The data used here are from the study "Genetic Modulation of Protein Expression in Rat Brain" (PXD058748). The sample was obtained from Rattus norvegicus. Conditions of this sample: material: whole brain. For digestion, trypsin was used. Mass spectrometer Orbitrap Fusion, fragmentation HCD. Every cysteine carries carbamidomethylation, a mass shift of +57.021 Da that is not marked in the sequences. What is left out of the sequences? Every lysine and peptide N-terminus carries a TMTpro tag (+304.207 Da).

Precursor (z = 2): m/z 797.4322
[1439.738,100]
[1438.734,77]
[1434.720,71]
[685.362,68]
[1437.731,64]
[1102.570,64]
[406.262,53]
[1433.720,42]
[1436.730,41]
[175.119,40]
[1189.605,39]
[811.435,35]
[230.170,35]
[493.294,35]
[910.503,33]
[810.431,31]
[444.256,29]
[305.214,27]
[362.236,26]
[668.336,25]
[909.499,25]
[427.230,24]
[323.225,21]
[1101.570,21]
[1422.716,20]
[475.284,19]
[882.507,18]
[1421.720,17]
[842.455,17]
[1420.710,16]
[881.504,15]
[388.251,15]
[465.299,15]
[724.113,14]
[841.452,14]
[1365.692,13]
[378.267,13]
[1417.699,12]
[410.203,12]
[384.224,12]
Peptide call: TSPYGVPGSPATR
Confidence in the match: almost certain, 99%
PTMs: only the fixed ones
Molecular formula: C64[13C]7H113N17[15N]2O22
Monoisotopic mass: 1592.8483 Da
Matched intensity: 37%
Taxon: Rattus norvegicus
Fragment annotation:
[1439.738,100] <?>
[1438.734,77] <?>
[1434.720,71] <?>
[685.362,68] <y_7>
[1437.731,64] <?>
[1102.570,64] <?>
[406.262,53] <b_1>
[1433.720,42] <?>
[1436.730,41] <?>
[175.119,40] <y_1>
[1189.605,39] <?>
[811.435,35] <?>
[230.170,35] <?>
[493.294,35] <b_2>
[910.503,33] <?>
[810.431,31] <b_5>
[444.256,29] <y_4>
[305.214,27] <cleaved tag>
[362.236,26] <?>
[668.336,25] <y_7-NH3>
[909.499,25] <b_6>
[427.230,24] <y_4-NH3>
[323.225,21] <?>
[1101.570,21] <y_11>
[1422.716,20] <?>
[475.284,19] <b_2-H2O>
[882.507,18] <?>
[1421.720,17] <?>
[842.455,17] <?>
[1420.710,16] <?>
[881.504,15] <a_6>
[388.251,15] <?>
[465.299,15] <a_2>
[724.113,14] <?>
[841.452,14] <y_9>
[1365.692,13] <?>
[378.267,13] <a_1>
[1417.699,12] <?>
[410.203,12] <int. PGSPA>
[384.224,12] <?>